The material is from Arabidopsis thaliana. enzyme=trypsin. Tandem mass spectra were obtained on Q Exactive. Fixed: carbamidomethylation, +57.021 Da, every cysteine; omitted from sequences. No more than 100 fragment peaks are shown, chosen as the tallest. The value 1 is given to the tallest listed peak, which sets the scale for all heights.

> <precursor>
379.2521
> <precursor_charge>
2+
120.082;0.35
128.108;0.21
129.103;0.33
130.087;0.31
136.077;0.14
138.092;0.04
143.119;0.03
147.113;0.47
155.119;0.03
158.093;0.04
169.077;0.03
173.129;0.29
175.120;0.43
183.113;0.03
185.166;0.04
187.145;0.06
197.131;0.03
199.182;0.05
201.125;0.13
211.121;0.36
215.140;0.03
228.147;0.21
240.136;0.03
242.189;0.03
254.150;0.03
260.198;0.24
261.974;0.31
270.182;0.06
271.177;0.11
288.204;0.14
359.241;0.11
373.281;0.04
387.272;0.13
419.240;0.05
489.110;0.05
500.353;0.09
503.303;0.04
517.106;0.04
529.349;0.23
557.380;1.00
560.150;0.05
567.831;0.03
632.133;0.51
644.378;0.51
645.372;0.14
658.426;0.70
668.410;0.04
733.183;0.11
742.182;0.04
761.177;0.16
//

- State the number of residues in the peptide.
  It contains 7 residues.

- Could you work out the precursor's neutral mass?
  The neutral mass is 756.490 Da, from (m/z − 1.00728) × 2.

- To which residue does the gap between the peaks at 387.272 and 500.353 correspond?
  Taking the difference yields 113.081, in agreement with leucine or isoleucine (L/I), residue mass 113.084.

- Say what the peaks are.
  y(5)+: 557.380
y(6)+: 658.426
y(1)+: 175.120
a(2)+: 173.129
y(2)+: 288.204
y(3)+: 387.272
b(2)+: 201.125
y(2)-NH3+: 271.177
y(4)+: 500.353
int GLV: 270.182
y(1)-NH3+: 158.093
b(3)-H2O+: 240.136
b(2)-H2O+: 183.113

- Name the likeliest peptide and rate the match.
  VTGLVLR
Posterior probability: 99%